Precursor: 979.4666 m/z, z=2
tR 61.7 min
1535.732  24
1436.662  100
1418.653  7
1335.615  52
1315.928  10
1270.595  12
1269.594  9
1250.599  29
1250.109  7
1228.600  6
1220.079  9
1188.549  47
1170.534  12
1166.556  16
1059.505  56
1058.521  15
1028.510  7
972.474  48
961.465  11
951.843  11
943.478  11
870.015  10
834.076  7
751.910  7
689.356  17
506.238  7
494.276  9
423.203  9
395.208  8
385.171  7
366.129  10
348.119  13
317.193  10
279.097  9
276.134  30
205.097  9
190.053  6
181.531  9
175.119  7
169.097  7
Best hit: GFAFVTFESPADAK(+58.01)DAAR
Match probability: 70%
Neutral mass: 1956.919 Da
Fragment matches: 169.10 is int(PA), 175.12 is y1, 205.10 is b2, 276.13 is b3, 317.19 is y3, 385.17 is int(ESPA), 395.21 is a4, 423.20 is b4, 689.36 is y6, 972.47 is y9, 1059.51 is y10, 1170.53 is y11-H2O, 1188.55 is y11, 1335.62 is y12, 1418.65 is y13-H2O, 1436.66 is y13, 1535.73 is y14

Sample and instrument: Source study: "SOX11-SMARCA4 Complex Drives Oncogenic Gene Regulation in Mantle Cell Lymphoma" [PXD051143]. Species of origin: Homo sapiens. Experimental condition: strain: JVM2; material: nuclear protein extract; genotype: BioID2-SOX11 fusion; treatment: doxycycline 0.1 ug/mL and biotin 50 uM; time: 24 h; extract: streptavidin pull-down of biotinylated proteins. The sample was digested using trypsin. Which instrument and fragmentation? Orbitrap Fusion Lumos and HCD.